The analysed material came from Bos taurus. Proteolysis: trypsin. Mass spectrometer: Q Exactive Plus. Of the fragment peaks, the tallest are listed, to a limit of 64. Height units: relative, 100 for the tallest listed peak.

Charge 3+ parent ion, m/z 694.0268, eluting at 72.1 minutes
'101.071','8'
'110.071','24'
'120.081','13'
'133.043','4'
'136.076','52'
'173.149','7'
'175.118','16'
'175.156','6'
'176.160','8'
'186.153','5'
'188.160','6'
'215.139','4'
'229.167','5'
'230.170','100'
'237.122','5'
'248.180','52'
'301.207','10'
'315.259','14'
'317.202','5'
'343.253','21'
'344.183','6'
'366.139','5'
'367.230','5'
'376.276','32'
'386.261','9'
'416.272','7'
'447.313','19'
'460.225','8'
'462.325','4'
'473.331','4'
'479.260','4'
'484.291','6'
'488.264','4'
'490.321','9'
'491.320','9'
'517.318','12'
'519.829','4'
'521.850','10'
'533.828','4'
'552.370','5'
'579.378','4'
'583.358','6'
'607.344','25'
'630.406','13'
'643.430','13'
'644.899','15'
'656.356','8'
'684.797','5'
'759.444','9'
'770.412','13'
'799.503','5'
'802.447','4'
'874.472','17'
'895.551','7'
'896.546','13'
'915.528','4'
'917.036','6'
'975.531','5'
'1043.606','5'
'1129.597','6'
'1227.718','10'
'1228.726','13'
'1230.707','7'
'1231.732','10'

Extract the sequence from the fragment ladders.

The precursor, m/z 694.0268 with charge state 3+, has neutral mass 2079.059 Da.

y series read C-terminus first; origin at water plus a proton (19.018):
y1 376.276: +357.258 = K(+229.16)
y2 447.313: +71.037 = A
y3 607.344: +160.031 = C(+57.02)
y4 770.412: +163.068 = Y
What is left from the last y ion to MH+: 1309.65 = a gap that this step does not resolve

For the b series, read from the N-terminus and start from a proton (1.007):
b1 317.202: +316.195 = S with the terminal +229.16
b2 416.272: +99.070 = V
b3 517.318: +101.046 = T
b4 630.406: +113.088 = L/I
b5 759.444: +129.038 = E
b6 874.472: +115.028 = D

Between the cleavages of b 874.472 and y 770.412, by the precursor mass: 436.19 = a gap that this step does not resolve

Putting the steps together: (+229.16)-SVTLED{436.19}YC(+57.02)AK(+229.16). This is not a full sequence. L is written for L/I.

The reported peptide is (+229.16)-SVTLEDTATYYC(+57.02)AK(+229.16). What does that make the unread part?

436.19 Da is TATY, whose residues add up to 436.196.
Peptide mass: 2079.060 Da (calculated).

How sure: confident
Fragment annotation:
133.043 → imm C(cam)
136.076 → imm Y
230.170 → tag ion
317.202 → b1
344.183 → int TLE
376.276 → y1
416.272 → b2
447.313 → y2
517.318 → b3
607.344 → y3
630.406 → b4
759.444 → b5
770.412 → y4
874.472 → b6
1129.597 → b9-18